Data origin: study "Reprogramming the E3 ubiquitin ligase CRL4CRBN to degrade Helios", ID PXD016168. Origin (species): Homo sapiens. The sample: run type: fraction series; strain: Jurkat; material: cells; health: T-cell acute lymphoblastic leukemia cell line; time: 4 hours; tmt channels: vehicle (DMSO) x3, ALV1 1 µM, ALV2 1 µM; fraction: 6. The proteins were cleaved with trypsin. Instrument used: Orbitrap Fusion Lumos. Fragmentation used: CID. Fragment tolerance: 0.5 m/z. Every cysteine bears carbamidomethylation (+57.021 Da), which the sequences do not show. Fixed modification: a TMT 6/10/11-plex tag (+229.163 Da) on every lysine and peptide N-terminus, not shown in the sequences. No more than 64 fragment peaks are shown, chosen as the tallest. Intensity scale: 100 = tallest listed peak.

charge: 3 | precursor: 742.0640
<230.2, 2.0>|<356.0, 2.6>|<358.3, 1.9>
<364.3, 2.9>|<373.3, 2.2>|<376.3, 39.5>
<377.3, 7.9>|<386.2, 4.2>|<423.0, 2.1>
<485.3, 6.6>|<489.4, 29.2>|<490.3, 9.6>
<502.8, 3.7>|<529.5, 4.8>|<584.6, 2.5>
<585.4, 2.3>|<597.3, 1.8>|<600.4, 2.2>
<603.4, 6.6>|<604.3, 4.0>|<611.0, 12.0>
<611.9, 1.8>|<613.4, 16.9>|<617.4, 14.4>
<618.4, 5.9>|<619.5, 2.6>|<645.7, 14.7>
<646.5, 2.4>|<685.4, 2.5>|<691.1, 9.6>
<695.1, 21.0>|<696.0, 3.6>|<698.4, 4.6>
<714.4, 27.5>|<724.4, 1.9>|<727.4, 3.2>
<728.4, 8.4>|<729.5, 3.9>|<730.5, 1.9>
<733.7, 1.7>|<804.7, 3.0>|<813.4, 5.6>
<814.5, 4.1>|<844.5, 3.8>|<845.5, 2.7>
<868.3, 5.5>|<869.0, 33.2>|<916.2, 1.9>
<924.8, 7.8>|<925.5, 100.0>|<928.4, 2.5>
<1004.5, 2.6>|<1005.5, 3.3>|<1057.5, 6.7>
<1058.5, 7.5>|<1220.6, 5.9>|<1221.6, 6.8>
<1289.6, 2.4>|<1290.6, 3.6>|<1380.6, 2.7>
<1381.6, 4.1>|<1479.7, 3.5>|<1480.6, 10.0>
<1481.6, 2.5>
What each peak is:
| m/z | ion |
|---|---|
| 373.3 | y4++ |
| 376.3 | y1 |
| 377.3 | y1 13C |
| 489.4 | y2 |
| 490.3 | y2 13C |
| 502.8 | y6++ |
| 529.5 | b7++ |
| 600.4 | y3-NH3 |
| 603.4 | b3 |
| 611.0 | b8++ |
| 617.4 | y3 |
| 618.4 | y3 13C |
| 691.1 | b9++ |
| 727.4 | y4-H2O |
| 728.4 | y4-NH3 |
| 729.5 | y4-NH3 13C |
| 813.4 | b5 |
| 844.5 | y5 |
| 868.3 | b12++ |
| 928.4 | b6 |
| 1004.5 | y6 |
| 1057.5 | b7 |
| 1220.6 | b8 |
| 1380.6 | b9 |
| 1479.7 | b10 |
First choice: MIEPIDEYCVQQLK
Chance of being right: 99%
Chemical formula: C93[13C]8H164N20[15N]2O29S2 | Monoisotopic mass: 2223.1685 Da | Precursor mass error: +0.7 ppm | Share of listed intensity explained: 38% | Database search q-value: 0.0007 | Observed mass: 2223.170 Da | Cleavage: one end was not made by the enzyme | Residues the ladder does not order: M1-E3, P4-I5